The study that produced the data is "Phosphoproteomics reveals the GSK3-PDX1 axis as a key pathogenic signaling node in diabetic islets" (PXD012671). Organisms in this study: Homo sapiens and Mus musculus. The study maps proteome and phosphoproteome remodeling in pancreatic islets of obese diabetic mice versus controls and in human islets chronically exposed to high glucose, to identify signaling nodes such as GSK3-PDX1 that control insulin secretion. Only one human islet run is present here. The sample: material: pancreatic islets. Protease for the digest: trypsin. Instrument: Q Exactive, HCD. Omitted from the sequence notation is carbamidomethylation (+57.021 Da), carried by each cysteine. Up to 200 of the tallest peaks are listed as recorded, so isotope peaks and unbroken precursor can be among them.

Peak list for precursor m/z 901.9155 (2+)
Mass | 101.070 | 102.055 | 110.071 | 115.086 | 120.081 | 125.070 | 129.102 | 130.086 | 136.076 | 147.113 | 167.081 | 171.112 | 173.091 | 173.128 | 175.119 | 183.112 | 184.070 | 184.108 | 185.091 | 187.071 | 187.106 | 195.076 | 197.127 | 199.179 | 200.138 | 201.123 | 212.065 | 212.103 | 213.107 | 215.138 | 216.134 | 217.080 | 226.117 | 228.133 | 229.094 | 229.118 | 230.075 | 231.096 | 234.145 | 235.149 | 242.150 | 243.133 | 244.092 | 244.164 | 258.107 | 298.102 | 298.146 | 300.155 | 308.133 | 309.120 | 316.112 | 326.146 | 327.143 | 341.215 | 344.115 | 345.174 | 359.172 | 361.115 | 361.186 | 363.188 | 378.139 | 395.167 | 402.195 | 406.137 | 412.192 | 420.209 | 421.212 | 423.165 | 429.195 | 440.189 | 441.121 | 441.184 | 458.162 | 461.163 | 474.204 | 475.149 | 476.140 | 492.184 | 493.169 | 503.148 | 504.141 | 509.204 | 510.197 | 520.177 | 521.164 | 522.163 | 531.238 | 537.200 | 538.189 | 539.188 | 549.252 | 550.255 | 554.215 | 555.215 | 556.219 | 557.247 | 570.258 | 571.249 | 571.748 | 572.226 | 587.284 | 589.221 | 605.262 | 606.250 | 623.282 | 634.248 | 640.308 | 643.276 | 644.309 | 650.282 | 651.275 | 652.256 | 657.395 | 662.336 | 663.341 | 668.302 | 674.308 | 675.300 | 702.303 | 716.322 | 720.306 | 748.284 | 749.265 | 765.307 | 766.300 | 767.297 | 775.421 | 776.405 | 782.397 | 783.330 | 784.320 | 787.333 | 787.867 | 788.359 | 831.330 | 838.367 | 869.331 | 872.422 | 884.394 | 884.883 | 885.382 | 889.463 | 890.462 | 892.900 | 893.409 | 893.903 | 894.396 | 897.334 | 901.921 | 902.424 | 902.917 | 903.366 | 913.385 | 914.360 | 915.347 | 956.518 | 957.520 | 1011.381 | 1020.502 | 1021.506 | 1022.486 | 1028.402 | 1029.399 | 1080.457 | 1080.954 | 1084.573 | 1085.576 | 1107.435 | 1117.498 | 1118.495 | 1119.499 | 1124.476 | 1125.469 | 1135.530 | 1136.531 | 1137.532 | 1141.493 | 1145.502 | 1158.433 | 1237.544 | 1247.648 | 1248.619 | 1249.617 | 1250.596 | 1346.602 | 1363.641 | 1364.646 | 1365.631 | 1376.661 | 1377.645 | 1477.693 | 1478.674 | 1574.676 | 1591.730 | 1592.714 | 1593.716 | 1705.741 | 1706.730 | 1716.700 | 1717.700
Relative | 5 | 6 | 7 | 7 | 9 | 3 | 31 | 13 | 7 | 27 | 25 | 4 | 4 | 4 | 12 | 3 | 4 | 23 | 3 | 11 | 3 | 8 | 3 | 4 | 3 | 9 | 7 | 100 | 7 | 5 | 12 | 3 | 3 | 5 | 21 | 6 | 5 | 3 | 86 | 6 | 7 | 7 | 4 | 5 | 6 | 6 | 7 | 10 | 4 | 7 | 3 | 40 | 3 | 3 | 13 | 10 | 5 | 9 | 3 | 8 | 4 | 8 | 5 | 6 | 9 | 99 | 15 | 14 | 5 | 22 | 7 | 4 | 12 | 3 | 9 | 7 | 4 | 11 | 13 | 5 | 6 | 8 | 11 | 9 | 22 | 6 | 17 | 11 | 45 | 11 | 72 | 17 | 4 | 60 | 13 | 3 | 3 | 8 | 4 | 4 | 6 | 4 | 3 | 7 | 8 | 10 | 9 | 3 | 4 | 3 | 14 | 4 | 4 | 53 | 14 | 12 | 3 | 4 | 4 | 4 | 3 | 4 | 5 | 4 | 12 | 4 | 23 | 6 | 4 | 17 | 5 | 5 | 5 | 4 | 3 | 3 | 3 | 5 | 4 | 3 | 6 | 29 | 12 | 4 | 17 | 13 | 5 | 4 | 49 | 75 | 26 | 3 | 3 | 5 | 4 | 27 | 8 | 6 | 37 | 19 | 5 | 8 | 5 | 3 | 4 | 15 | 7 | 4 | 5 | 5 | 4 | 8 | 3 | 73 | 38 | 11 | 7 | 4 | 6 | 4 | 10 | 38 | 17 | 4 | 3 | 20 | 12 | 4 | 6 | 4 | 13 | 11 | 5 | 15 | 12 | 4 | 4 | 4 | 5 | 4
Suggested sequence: PNNNDIDMNLLEGESK (prob. 99%)
Formula: C73H119N21O30S | Calculated mass: 1801.8152 Da | Mass error: +0.7 ppm | Intensity explained: 71% | Bond coverage: 14 of 15 | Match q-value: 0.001 | Species: Homo sapiens | Observed mass: 1801.816 Da
Ion assignments: 102.055 = Imm-E, 129.102 = y1-18, 130.086 = y1-17, 147.113 = y1, 184.108 = a2, 187.071 = int. EG, 195.076 = b2-17, 200.138 = int. NL-28, 201.123 = int. DI-28, 212.103 = b2, 213.107 = b2 13C, 215.138 = int. LE-28, 216.134 = y2-18, 217.080 = int. ES, 228.133 = int. NL, 229.094 = int. NN, 229.118 = int. DI, 230.075 = int. ND, 234.145 = y2, 235.149 = y2 13C, 243.133 = int. LE, 298.102 = int. EGE-18, 300.155 = int. LEG, 308.133 = b3-18, 309.120 = b3-17, 316.112 = int. EGE, 326.146 = b3, 345.174 = y3-18, 359.172 = int. MNL, 361.115 = int. DMN, 363.188 = y3, 402.195 = y4-18, 412.192 = a4, 420.209 = y4, 421.212 = y4 13C, 423.165 = b4-17, 429.195 = int. LEGE, 440.189 = b4, 458.162 = int. NNND, 474.204 = int. IDMN, 531.238 = y5-18, 537.200 = b5-18, 538.189 = b5-17, 539.188 = b5-17 13C, 549.252 = y5, 550.255 = y5 13C, 555.215 = b5, 556.219 = b5 13C, 640.308 = a6, 651.275 = b6-17, 662.336 = y6, 663.341 = y6 13C, 668.302 = b6, 766.300 = b7-17, 767.297 = b7-17 13C, 775.421 = y7, 783.330 = b7, 889.463 = y8, 890.462 = y8 13C, 893.409 = precursor-17^2+, 893.903 = precursor-17^2+ 13C, 897.334 = b8-17, 901.921 = precursor^2+, 902.424 = precursor^2+ 13C, 902.917 = precursor^2+ 13C2, 914.360 = b8, 1011.381 = b9-17, 1020.502 = y9, 1021.506 = y9 13C, 1028.402 = b9, 1029.399 = b9 13C, 1124.476 = b10-17, 1125.469 = b10-17 13C, 1135.530 = y10, 1136.531 = y10 13C, 1137.532 = y10 13C2, 1141.493 = b10, 1237.544 = b11-17, 1248.619 = y11, 1249.617 = y11 13C, 1363.641 = y12, 1364.646 = y12 13C, 1477.693 = y13, 1591.730 = y14